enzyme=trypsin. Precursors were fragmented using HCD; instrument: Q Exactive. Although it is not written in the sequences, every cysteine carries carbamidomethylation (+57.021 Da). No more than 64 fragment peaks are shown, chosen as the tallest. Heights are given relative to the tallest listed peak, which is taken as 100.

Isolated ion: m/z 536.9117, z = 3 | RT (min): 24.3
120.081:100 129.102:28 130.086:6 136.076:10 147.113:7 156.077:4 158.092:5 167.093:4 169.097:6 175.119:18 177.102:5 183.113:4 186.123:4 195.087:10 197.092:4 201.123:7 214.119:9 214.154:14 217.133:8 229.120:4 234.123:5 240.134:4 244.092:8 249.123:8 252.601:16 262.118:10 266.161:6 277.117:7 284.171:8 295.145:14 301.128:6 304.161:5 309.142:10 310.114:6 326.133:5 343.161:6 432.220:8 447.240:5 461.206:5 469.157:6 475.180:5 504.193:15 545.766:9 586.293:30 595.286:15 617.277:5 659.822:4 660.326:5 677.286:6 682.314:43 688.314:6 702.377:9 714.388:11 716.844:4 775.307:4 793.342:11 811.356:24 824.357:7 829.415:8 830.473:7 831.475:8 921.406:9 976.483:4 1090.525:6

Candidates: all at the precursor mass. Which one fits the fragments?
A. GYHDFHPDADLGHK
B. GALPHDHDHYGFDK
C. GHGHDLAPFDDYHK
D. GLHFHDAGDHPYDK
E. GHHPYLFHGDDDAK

Select C (GHGHDLAPFDDYHK). Count the b and y ions that match: 2 for A, 1 for B, 12 for C, 1 for D and 3 for E.

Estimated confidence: very high
Annotation: 120.081 [imm(F)]; 129.102 [y1-H2O]; 130.086 [y1-NH3]; 136.076 [imm(Y)]; 147.113 [y1]; 167.093 [a2]; 195.087 [b2]; 252.601 [b5++]; 266.161 [y2-H2O]; 284.171 [y2]; 309.142 [b6++]; 310.114 [internal GHD]; 461.206 [y7++]; 475.180 [internal PFDD]; 504.193 [b5]; 617.277 [b6]; 677.286 [y5]; 688.314 [b7]; 775.307 [internal PFDDYH]; 824.357 [y6]; 921.406 [y7]